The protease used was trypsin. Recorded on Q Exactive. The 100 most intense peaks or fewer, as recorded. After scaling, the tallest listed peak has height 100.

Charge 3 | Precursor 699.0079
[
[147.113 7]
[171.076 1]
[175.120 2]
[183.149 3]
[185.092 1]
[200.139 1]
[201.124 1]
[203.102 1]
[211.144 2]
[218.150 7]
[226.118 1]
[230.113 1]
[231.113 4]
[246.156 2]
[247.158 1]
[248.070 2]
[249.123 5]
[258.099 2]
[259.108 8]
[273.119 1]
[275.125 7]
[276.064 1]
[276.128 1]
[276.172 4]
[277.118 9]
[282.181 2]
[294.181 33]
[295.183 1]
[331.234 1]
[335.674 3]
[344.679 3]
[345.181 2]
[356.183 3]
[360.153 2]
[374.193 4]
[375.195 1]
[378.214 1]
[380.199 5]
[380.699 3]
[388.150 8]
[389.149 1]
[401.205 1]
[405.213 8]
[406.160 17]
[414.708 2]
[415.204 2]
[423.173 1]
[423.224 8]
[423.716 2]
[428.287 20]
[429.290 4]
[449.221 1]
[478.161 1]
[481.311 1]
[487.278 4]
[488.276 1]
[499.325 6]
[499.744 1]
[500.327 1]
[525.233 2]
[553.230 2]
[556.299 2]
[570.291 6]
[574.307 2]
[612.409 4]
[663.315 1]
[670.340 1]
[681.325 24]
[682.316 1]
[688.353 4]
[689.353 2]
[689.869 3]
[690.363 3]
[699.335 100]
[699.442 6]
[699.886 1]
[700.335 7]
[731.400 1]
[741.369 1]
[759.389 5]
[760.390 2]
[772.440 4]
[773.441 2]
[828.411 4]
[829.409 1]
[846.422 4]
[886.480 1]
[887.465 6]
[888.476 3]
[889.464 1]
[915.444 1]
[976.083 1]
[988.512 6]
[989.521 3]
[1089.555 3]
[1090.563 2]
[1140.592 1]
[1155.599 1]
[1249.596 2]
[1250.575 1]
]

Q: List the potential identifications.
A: HHVISNASC(cam)TTN(deam)C(cam)LAPIAK (prob. 98%)

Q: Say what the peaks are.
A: 428.287 y4, 275.125 b2, 218.150 y2, 147.113 y1, 887.465 y8, 499.325 y5, 988.512 y9, 759.389 b7, 380.199 b7 2+, 688.353 b6, 487.278 b4, 828.411 b8-H2O, 429.290 y4 iso1, 374.193 b3, 612.409 y6, 772.440 y7, 846.422 b8, 344.679 b6 2+, 380.699 b7 2+ iso1, 888.476 y8 iso1, 183.149 internal-PI-CO, 989.521 y9 iso1, 1089.555 y10, 335.674 b6-H2O 2+, 356.183 b3-H2O, 282.181 internal-LAP, 1090.563 y10 iso1, 556.299 b5-H2O, 360.153 internal-SNAS, 414.708 b8-H2O 2+, 1249.596 y11, 248.070 internal-SC(cam), 773.441 y7 iso1, 689.353 b6 iso1, 423.716 b8 2+, 760.390 b7 iso1, 415.204 b8-NH3 2+, 211.144 internal-PI, 345.181 b6 2+ iso1, 574.307 b5, 389.149 internal-N(deam)C(cam)L, 670.340 b6-H2O, 185.092 internal-TT-H2O, 829.409 b8-H2O iso1, 378.214 y7-NH3 2+, 276.064 internal-N(deam)C(cam), 200.139 y2-H2O, 203.102 internal-TT, 500.327 y5 iso1, 478.161 internal-C(cam)TTN(deam), 331.234 y3, 273.119 internal-SNA, 201.124 y2-NH3, 276.128 b2 iso1, 731.400 a7, 375.195 b3 iso1

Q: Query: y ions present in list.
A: y1, y2, y3, y4, y5, y6, y7, y8, y9, y10 and y11.

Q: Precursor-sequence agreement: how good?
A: The m/z should be 699.0068 in theory, so the error is +1.5 ppm.

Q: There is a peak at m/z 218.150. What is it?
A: m/z 218.150: y2, the last 2 residues (AK), charge 1+.

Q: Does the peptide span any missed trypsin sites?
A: No site was missed.